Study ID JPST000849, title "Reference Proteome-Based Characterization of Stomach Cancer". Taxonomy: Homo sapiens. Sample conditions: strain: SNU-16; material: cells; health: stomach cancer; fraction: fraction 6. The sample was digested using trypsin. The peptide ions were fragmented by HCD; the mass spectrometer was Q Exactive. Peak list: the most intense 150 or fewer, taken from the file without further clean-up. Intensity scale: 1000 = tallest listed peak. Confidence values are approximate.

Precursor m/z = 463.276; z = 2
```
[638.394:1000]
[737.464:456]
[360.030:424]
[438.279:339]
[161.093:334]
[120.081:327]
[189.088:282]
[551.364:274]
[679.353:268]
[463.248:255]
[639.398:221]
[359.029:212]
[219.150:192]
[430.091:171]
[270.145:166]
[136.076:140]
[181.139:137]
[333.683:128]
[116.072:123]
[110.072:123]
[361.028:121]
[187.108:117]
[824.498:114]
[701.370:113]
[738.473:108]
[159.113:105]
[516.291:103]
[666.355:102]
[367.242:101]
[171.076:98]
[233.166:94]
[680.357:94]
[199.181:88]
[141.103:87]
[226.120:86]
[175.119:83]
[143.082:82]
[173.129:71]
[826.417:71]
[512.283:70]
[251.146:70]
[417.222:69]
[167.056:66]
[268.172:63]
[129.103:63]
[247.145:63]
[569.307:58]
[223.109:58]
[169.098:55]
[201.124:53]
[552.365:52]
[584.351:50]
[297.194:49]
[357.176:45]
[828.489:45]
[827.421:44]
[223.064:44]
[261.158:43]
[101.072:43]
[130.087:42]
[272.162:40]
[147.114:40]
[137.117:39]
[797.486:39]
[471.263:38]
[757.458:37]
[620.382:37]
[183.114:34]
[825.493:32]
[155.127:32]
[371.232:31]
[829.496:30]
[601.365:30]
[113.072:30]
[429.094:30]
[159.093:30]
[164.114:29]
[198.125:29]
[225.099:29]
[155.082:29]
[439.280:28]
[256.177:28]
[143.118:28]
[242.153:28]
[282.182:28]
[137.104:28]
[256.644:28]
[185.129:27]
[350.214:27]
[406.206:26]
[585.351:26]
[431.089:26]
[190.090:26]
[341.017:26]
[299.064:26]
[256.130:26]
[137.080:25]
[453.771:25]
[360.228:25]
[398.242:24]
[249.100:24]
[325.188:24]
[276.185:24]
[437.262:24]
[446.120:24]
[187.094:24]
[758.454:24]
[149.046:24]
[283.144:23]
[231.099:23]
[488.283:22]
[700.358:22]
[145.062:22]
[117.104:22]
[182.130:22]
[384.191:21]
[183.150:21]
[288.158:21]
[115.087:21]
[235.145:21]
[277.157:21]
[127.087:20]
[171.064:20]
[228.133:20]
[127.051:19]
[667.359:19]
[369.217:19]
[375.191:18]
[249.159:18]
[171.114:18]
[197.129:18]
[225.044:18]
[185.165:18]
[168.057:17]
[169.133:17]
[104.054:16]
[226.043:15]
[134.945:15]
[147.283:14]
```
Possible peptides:
- TSVSLAVSR(+6), probability 99%
Modified residues: a heavy SILAC label on R9; Elemental formula: C32[13C]6H70N12O14; Calculated monoisotopic mass: 924.5336 Da; Explained intensity: 40%; Backbone bonds with an ion: 8 of 8; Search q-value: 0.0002; Source protein: AP-2 complex subunit alpha-2 (AP2A2, O94973); Measured neutral mass: 924.537 Da
Interpreted peaks:
161.09: a2
164.11: y1-NH3
171.08: b2-H2O
181.14: y1
189.09: b2
190.09: b2 isotope
251.15: y2-NH3
268.17: y2
270.15: b3-H2O
272.16: int(SLA)
276.19: y5++
288.16: b3
350.21: y3-NH3
357.18: b4-H2O
360.23: y7-H2O++
367.24: y3
371.23: int(VSLA)
375.19: b4
438.28: y4
439.28: y4 isotope
551.36: y5
552.37: y5 isotope
620.38: y6-H2O
638.39: y6
639.40: y6 isotope
737.46: y7
738.47: y7 isotope
824.50: y8